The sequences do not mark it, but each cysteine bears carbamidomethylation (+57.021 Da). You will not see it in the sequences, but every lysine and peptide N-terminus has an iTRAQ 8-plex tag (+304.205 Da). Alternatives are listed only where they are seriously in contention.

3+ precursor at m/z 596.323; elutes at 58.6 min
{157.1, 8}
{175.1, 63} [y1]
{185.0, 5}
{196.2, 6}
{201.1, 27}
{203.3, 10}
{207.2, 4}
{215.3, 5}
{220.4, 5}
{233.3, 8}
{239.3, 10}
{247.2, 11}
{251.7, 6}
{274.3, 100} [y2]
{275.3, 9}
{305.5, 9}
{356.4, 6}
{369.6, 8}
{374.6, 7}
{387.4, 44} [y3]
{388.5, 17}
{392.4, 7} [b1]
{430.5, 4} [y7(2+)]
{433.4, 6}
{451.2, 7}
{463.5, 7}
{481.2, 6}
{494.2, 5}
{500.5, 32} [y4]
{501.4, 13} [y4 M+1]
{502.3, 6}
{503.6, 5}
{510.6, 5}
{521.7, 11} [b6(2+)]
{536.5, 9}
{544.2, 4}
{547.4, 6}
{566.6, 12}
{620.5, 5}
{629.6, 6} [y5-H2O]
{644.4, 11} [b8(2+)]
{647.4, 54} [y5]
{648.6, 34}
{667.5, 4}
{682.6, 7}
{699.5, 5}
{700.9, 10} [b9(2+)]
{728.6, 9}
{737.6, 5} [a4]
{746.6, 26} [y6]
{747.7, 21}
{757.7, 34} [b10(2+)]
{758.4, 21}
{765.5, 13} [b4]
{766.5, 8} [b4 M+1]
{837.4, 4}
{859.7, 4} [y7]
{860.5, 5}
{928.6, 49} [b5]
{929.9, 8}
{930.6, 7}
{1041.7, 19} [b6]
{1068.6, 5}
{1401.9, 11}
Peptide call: SEEDYLVM[Oxidation]IIVR
Est. probability: 99%
Molecular formula: C72[13C]7H131N18[15N]O25S; Bond coverage: 9 of 11; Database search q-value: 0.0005; From protein: RNA-binding protein 15 (Rbm15, M0R3Z8); Position in protein: 944-955; Measured neutral mass: 1785.947 Da; Order not shown by the fragments: E2-D4

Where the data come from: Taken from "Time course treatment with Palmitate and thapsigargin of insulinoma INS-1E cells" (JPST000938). This one is from Rattus rattus. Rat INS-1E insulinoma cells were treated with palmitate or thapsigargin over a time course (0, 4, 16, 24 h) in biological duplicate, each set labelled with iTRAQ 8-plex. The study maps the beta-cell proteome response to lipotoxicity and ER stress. The sample: material: INS-1E insulinoma cells; strain: INS-1E. Digestion protease: trypsin. Mass spectrometer: LTQ Orbitrap Velos. Fragmentation method: CID. Fragment m/z values are accurate only to about 0.5.